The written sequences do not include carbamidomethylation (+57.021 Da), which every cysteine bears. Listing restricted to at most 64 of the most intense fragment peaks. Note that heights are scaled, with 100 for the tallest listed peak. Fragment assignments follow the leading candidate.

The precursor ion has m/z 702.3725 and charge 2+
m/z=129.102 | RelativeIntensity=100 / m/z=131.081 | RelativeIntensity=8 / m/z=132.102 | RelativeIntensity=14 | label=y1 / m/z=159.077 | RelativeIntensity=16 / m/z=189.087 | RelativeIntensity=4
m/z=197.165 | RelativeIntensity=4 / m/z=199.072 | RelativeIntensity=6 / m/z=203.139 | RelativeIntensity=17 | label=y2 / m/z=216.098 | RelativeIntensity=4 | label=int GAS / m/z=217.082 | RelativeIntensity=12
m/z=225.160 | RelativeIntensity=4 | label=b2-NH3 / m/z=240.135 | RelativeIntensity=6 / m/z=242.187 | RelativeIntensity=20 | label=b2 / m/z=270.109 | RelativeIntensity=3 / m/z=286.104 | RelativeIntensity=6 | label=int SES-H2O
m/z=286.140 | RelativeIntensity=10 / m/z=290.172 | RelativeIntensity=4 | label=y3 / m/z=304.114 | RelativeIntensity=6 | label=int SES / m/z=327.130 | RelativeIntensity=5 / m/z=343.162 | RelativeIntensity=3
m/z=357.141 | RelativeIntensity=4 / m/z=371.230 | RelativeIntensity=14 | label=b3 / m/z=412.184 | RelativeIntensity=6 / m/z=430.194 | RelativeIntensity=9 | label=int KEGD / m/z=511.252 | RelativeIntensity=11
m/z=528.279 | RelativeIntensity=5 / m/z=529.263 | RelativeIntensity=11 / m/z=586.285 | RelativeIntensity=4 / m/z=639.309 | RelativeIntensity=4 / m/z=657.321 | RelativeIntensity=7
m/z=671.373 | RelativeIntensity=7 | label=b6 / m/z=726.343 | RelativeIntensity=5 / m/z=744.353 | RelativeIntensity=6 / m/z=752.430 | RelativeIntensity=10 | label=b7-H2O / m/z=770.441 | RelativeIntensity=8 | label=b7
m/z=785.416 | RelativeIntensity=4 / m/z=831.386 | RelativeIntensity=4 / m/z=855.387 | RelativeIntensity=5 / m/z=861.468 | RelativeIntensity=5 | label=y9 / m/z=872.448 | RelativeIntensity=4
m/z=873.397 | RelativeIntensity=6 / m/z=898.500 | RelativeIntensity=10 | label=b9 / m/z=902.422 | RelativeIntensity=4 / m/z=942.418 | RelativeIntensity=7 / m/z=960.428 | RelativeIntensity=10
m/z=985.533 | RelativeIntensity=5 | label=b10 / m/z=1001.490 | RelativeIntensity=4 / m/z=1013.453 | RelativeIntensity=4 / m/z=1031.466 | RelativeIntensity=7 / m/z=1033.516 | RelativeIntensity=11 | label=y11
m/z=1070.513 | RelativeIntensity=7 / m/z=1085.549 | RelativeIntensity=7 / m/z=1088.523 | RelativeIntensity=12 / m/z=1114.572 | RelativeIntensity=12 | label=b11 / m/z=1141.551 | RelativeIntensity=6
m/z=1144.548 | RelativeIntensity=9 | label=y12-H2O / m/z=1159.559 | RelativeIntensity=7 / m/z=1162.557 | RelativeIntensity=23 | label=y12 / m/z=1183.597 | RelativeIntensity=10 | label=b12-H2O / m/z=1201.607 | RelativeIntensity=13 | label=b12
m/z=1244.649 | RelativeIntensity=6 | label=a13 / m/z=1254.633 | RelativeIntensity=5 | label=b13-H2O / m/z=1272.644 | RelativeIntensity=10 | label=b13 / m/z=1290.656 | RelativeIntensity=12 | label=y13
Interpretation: IKEGDKVGASESAL - near certain
Mods: none
Formula: C59H102N16O23
Calculated mass: 1402.7304 Da
Mass error: +0.1 ppm
Protein match: Large ribosomal subunit protein uL10 (rplp-0, Q93572)
Location: 161-174
Measured neutral mass: 1402.730 Da
Order not shown by the fragments: G4-D5, G8-A9

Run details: The sample was sourced from Caenorhabditis elegans. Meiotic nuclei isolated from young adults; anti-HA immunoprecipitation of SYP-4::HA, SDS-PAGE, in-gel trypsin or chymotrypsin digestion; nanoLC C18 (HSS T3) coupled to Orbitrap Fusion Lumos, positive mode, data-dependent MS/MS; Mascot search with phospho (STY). Sample conditions: strain: syp-4::ha(ie29); gfp::cosa-1(meIs8); genotype: HA-tagged SYP-4, GFP-tagged COSA-1; material: meiotic nuclei from germline; time: young adult (48 hours after L1); medium: peptone-enriched nematode growth medium with E. coli OP50; treatment: bait: anti-HA antibody (SYP-4::HA); extract: anti-HA immunoprecipitation, in-gel digestion. Proteins were digested with chymotrypsin.